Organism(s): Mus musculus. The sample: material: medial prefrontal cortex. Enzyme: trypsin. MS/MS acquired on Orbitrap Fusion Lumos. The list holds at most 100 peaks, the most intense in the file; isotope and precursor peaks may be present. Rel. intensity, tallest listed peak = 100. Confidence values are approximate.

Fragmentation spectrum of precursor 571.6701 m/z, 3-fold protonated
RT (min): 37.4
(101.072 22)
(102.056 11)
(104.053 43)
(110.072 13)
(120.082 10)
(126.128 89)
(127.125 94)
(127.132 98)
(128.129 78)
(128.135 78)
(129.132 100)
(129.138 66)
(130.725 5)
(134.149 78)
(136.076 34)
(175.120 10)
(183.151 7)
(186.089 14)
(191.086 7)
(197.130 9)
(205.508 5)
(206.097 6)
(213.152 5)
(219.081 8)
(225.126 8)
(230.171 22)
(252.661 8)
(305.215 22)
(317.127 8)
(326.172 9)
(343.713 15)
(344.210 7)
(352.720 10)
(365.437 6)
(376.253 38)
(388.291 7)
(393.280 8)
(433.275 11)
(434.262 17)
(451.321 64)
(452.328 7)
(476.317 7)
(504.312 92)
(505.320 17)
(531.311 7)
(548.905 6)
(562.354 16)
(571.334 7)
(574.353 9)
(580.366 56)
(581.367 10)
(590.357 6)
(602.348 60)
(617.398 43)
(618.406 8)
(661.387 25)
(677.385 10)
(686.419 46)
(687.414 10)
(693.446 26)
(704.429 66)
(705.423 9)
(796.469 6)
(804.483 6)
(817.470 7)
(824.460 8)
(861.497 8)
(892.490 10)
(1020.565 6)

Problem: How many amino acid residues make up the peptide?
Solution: A total of 10 residues.

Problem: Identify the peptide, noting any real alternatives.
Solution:
  [TMTpro]-AQISMGQLEK[TMTpro] 99%

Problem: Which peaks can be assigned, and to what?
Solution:
101.07	Q immonium
102.06	E immonium
104.05	M immonium
126.13	reporter ion
127.13	reporter ion
127.13	reporter ion
128.13	reporter ion
128.14	reporter ion
129.13	reporter ion
129.14	reporter ion
134.15	reporter ion
186.09	int GQ
191.09	int SM-CO
219.08	int SM
305.22	tag ion
317.13	int MGQ
376.25	b1
451.32	y1
452.33	y1+i
476.32	a2
504.31	b2
505.32	b2+i
562.35	y2-H2O
580.37	y2
581.37	y2+i
617.40	b3
618.41	b3+i
686.42	b4-H2O
693.45	y3
704.43	b4
804.48	y4-NH3
861.50	y5-NH3
892.49	b6